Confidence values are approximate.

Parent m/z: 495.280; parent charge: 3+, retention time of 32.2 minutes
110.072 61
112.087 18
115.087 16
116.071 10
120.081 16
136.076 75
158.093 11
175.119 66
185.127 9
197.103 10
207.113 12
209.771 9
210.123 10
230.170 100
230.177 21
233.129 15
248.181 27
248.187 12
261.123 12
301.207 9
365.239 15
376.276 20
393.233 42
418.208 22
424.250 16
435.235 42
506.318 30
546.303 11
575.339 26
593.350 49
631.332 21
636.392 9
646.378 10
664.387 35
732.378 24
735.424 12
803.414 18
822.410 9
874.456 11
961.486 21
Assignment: (+229.16)-YLSAATGRPYR
Probability correct: 0.99
Matched intensity: 72%; Bond coverage: 7 of 10; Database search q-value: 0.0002; Source protein: Protein FMC1 homolog (FMC1, Q96HJ9); Neutral mass: 1482.818 Da
Identified fragments:
y1	175.119
y3	435.235
y10^2	546.303
b1	393.233
b2	506.318
b3	593.350
b4	664.387
b5	735.424
y1-NH3	158.093
y3-NH3	418.208
y5-NH3	631.332
y6-NH3	732.378
y7-NH3	803.414
y8-NH3	874.456
y9-NH3	961.486
b3-H2O	575.339
b4-H2O	646.378
a1	365.239
a4	636.392
internal-PY-CO	233.129
internal-PY	261.123
Imm-R-NH3	112.087
Imm-Y	136.076
tag ion	230.170

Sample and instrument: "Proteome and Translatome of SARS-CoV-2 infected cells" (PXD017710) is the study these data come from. The origin of the sample is Homo sapiens. Sample conditions: run type: fraction series; material: cells; fraction: 5. Enzyme: trypsin. Fragmentation by HCD; spectra measured on Q Exactive HF.